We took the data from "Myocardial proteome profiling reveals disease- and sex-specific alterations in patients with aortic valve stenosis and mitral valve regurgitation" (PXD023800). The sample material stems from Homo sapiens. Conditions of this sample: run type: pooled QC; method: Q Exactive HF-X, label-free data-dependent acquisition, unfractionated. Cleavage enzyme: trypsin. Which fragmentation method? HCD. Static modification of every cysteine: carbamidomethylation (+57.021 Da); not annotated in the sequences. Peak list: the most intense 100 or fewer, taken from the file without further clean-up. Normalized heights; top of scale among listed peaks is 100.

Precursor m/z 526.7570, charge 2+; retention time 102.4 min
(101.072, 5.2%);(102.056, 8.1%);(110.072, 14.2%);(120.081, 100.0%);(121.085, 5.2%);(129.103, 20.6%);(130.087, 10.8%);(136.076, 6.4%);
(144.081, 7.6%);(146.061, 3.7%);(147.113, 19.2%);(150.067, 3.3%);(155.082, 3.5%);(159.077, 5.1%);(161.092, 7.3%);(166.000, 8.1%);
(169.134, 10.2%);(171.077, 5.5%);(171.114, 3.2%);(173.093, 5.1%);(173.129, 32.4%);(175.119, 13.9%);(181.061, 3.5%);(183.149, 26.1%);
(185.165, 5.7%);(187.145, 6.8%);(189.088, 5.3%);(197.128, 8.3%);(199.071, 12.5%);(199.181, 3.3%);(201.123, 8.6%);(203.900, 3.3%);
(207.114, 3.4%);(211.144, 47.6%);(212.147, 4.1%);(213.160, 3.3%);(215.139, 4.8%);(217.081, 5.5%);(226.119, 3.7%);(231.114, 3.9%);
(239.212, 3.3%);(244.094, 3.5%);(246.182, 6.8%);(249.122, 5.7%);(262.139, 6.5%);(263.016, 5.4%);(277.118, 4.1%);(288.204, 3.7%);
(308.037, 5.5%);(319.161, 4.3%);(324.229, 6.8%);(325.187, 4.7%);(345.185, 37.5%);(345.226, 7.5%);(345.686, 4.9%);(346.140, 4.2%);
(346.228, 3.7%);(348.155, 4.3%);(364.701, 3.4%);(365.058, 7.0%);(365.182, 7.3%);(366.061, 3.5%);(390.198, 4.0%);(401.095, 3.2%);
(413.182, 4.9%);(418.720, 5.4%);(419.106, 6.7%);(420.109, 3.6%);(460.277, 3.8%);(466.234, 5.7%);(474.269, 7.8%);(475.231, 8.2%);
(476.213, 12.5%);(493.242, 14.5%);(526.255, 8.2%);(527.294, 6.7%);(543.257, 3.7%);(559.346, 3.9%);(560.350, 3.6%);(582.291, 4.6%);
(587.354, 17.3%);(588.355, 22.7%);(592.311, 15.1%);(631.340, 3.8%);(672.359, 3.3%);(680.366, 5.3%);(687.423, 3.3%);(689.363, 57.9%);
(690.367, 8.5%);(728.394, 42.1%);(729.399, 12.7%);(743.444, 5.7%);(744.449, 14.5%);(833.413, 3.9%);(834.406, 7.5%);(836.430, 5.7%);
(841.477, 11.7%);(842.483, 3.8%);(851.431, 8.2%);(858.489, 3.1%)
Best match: ESFPVQW(+31.99)K (prob. 90%)
Mods: dioxidation on W7
Formula: C49H69N11O15
Mass error: +1.9 ppm
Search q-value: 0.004
Taxon: Homo sapiens
Order not fixed by the main ion series: E1-S2
Fragment assignments:
* 101.07 = Imm-Q
* 102.06 = a1
* 120.08 = Imm-F
* 121.09 = Imm-F 13C
* 129.10 = y1-18
* 130.09 = y1-17
* 147.11 = y1
* 189.09 = a2
* 199.07 = b2-18
* 217.08 = b2
* 325.19 = internal-PVQ
* 345.19 = y5^2+
* 345.69 = y5^2+ 13C
* 346.14 = b3-18
* 348.16 = y2-17
* 365.18 = y2
* 418.72 = y6^2+
* 475.23 = y3-18
* 476.21 = y3-17
* 493.24 = y3
* 543.26 = internal-PVQW(+31.99)
* 592.31 = y4
* 689.36 = y5
* 690.37 = y5 13C
* 836.43 = y6